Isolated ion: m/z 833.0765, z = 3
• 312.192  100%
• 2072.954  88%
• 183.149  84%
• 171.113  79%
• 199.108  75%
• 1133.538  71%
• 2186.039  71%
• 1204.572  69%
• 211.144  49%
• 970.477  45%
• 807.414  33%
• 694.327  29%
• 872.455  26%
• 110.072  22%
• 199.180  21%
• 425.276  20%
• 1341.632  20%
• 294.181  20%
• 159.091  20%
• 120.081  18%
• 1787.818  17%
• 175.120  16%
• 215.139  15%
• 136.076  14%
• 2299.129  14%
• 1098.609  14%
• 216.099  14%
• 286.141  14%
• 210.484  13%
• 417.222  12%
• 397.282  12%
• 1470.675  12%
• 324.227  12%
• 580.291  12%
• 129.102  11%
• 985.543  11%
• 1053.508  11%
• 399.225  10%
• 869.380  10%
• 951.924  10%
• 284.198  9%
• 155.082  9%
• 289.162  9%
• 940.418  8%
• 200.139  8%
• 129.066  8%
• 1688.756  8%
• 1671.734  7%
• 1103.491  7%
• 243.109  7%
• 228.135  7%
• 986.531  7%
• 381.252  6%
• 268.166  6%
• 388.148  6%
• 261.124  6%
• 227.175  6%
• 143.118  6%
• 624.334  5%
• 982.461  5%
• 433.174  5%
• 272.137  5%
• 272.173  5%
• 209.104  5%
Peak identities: 175.120 [y1+] | 289.162 [y2+] | 417.222 [y3+] | 580.291 [y4+] | 694.327 [y5+] | 807.414 [y6+] | 970.477 [y7+] | 1133.538 [y8+] | 1204.572 [y9+] | 1341.632 [y10+] | 1470.675 [y11+] | 1688.756 [y12+] | 1787.818 [y13+] | 951.924 [y14++] | 2072.954 [y16+] | 2186.039 [y17+] | 2299.129 [y18+] | 199.108 [b2+] | 312.192 [b3+] | 425.276 [b4+] | 272.137 [y2-NH3+] | 1671.734 [y12-NH3+] | 294.181 [b3-H2O+] | 171.113 [a2+] | 284.198 [a3+] | 397.282 [a4+] | 183.149 [internal-PI-CO] | 199.180 [internal-IL-CO] | 200.139 [internal-LN-CO] | 209.104 [internal-HA] | 211.144 [internal-PI] | 227.175 [internal-IL] | 228.135 [internal-LN] | 243.109 [internal-QN] | 286.141 [internal-GLD] | 324.227 [internal-PIL] | 381.252 [internal-PILG] | 399.225 [internal-LGLD] | 433.174 [internal-DVW[Dioxidation]] | 110.072 [Imm-H] | 136.076 [Imm-Y] | 159.091 [Imm-W]
Proposed peptides: {"TPILGLDVW[Dioxidation]EHAYYLNYQNR": "90%"}
PTMs: dioxidation on W9
Chemical formula: C115H165N29O34
Theoretical neutral mass: 2496.2074 Da
Matched intensity: 84%
Taxon: Bacillus subtilis

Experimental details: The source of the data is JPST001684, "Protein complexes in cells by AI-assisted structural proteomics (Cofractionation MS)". Biological source: Bacillus subtilis subsp. subtilis str. 168. Experimental condition: strain: 168. The digesting enzyme was trypsin. The mass spectrometer used for acquisition was Q Exactive.